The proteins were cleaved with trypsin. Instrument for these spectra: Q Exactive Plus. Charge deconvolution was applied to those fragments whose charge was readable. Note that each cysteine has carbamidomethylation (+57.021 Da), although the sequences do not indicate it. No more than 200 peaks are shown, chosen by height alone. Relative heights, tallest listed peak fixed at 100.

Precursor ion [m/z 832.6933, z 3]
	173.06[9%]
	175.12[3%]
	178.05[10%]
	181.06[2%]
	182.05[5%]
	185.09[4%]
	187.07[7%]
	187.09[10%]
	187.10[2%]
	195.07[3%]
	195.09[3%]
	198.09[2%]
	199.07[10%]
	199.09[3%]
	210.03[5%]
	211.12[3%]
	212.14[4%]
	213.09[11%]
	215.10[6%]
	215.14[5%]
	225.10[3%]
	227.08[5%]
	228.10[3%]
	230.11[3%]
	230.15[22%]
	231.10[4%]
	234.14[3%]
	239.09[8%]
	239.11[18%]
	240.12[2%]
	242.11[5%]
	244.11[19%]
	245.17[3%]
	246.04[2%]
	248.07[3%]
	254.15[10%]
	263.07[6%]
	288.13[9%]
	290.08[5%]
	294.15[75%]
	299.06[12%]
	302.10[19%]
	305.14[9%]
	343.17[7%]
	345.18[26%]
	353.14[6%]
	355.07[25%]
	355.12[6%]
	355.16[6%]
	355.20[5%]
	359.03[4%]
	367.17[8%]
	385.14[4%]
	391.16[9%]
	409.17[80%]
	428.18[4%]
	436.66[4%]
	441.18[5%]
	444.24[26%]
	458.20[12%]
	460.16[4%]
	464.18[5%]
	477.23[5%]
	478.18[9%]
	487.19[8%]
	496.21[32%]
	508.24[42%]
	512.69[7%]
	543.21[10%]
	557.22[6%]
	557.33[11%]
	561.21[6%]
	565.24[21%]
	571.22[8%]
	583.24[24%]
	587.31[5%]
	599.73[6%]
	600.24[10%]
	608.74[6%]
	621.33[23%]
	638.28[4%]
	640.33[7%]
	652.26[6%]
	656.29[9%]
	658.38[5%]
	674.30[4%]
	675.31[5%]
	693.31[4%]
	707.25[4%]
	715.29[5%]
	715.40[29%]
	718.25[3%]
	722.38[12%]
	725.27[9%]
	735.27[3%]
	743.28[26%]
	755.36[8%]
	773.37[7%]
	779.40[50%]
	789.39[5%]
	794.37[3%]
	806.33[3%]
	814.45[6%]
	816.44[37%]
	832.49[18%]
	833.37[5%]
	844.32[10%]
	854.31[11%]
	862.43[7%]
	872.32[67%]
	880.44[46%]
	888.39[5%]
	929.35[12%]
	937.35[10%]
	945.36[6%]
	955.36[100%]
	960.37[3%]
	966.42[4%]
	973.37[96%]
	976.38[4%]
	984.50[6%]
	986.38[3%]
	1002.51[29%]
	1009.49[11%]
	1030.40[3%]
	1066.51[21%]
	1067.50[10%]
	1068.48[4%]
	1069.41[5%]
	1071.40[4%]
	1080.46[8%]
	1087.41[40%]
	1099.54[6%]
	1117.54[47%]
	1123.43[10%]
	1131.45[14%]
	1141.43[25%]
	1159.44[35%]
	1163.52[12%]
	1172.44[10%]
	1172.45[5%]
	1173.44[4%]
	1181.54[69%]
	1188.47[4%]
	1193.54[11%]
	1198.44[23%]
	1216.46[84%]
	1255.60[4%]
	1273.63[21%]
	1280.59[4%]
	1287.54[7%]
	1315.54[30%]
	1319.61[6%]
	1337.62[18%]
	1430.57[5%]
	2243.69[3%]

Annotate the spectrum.
294.15 y2 | 409.17 y3 | 508.24 y4 | 621.33 y5 | 722.38 y6 | 779.40 y7 | 880.44 y8 | 1009.49 y9 | 1066.51 y10 | 1181.54 y11 | 1337.62 y13 | 239.11 b2 | 367.17 b3 | 496.21 b4 | 583.24 b5 | 743.28 b6 | 872.32 b7 | 436.66 b7²⁺ | 973.37 b8 | 487.19 b8²⁺ | 1159.44 b9 | 1216.46 b10 | 608.74 b10²⁺ | 1315.54 b11 | 1430.57 b12 | 230.15 y2-CH4SO | 391.16 y3-H2O | 444.24 y4-CH4SO | 557.33 y5-CH4SO | 658.38 y6-CH4SO | 715.40 y7-CH4SO | 816.44 y8-CH4SO | 862.43 y8-H2O | 1002.51 y10-CH4SO | 1117.54 y11-CH4SO | 1163.52 y11-H2O | 1273.63 y13-CH4SO | 1319.61 y13-H2O | 565.24 b5-H2O | 725.27 b6-H2O | 854.31 b7-H2O | 955.36 b8-H2O | 478.18 b8-H2O²⁺ | 1141.43 b9-H2O | 571.22 b9-H2O²⁺ | 599.73 b10-H2O²⁺ | 211.12 a2 | 715.29 a6 | 844.32 a7 | 1131.45 a9 | 1188.47 a10 | 1287.54 a11 | 173.06 internal N[Deamidated]G | 187.07 internal GE | 213.09 internal ET-H2O | 215.10 internal VN[Deamidated] | 215.14 internal TL | 230.11 internal TQ | 231.10 internal ET | 244.11 internal WG | 248.07 internal SC | 263.07 internal DM[Oxidation] | 288.13 internal TW | 290.08 internal CE | 302.10 internal N[Deamidated]GE | 458.20 internal WGVN[Deamidated] | 240.12 b2 M+1

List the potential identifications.
HTQESCETWGVN[Deamidated]GETGTLVDM[Oxidation]K (very strong, 98%)

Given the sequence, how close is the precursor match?
Referenced to the computed m/z of 832.6933, the error is 0.0 ppm.